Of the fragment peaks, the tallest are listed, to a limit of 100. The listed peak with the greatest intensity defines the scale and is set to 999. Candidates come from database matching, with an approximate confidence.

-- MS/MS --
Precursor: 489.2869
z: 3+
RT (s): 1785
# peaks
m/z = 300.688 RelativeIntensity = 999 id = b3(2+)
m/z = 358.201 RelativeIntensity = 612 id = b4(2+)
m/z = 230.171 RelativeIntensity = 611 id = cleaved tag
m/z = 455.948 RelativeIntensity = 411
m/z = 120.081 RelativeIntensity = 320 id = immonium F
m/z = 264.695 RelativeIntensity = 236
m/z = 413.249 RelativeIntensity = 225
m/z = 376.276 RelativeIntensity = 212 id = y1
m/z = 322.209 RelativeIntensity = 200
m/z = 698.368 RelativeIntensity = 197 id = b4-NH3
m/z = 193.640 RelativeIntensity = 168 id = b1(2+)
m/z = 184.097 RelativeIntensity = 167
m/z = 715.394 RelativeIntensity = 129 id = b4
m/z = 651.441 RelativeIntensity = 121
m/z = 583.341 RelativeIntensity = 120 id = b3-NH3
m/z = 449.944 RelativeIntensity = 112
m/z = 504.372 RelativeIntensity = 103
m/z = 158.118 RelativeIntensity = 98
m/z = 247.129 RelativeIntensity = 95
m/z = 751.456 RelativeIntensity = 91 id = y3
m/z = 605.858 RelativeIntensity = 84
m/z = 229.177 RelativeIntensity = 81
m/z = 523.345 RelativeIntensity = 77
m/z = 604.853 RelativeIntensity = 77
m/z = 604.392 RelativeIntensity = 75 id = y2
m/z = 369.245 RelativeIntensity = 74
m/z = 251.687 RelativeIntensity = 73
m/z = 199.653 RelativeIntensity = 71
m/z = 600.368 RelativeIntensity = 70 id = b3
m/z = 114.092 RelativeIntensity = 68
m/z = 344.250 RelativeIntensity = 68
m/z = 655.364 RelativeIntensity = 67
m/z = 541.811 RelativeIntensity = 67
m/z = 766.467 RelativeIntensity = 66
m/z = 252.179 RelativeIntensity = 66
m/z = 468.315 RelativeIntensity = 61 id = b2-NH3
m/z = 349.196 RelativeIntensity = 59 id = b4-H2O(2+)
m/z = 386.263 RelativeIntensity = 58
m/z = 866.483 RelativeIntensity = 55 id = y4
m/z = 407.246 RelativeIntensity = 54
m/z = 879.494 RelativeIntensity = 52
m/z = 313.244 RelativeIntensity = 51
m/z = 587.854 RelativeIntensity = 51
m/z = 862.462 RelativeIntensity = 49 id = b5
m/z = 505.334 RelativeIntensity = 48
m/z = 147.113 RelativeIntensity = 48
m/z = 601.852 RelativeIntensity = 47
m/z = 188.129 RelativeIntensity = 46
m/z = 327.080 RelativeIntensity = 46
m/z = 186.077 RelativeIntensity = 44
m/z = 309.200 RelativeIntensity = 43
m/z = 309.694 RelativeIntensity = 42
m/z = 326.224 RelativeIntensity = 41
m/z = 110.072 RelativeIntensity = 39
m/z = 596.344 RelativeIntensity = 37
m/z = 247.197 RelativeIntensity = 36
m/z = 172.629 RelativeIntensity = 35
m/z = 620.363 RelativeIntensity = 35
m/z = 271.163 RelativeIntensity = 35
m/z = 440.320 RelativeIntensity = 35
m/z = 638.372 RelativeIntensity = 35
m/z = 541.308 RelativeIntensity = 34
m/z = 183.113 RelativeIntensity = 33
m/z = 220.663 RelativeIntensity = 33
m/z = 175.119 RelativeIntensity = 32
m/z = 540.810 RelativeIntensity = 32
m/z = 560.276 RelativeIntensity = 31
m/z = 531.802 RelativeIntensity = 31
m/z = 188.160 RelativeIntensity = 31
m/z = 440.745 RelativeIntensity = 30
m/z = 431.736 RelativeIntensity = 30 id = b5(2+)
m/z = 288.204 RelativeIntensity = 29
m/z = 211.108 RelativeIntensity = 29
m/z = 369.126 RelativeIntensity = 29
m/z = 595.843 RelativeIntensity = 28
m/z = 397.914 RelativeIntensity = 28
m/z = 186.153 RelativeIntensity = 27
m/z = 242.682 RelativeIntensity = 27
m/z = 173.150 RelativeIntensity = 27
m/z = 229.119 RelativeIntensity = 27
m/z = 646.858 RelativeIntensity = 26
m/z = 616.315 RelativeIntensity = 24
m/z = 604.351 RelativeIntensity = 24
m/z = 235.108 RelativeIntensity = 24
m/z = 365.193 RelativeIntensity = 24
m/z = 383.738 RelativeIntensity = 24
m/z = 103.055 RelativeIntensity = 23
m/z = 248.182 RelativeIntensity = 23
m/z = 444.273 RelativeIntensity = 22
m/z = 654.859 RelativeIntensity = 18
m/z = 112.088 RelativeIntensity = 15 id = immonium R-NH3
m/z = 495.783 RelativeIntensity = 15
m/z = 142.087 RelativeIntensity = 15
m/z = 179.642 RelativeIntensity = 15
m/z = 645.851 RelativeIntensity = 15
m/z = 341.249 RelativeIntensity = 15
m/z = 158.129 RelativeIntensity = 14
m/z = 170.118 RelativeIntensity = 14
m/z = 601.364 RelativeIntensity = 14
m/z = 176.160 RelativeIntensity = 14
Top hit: [TMT6plex]-RVDDFK[Succinyl]K[TMT6plex]
Confidence in the match: 90%
Molecular formula: C60[13C]8H110N14[15N]2O19 | Monoisotopic mass: 1464.8342 Da | Precursor mass error: +3.2 ppm | Matched intensity: 46% | Protein match: Caveolae-associated protein 1 (Cavin1, O54724) | Protein positions: 230-236 | Taxon: Mus musculus | Neutral mass: 1464.839 Da | Residues the ladder does not order: V2-D3

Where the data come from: Sample source (organism): Mus musculus. Conditions of this sample: strain: C57BL/6 background; material: tibialis anterior muscle; health: mixed: healthy and Duchenne muscular dystrophy models; time: 16 weeks of age; multiplexed genotypes: wild type, mdx, mdx52 (3 mice each); fraction: IEF fraction 54. Proteolysis was carried out with trypsin. These are HCD spectra acquired on Q Exactive.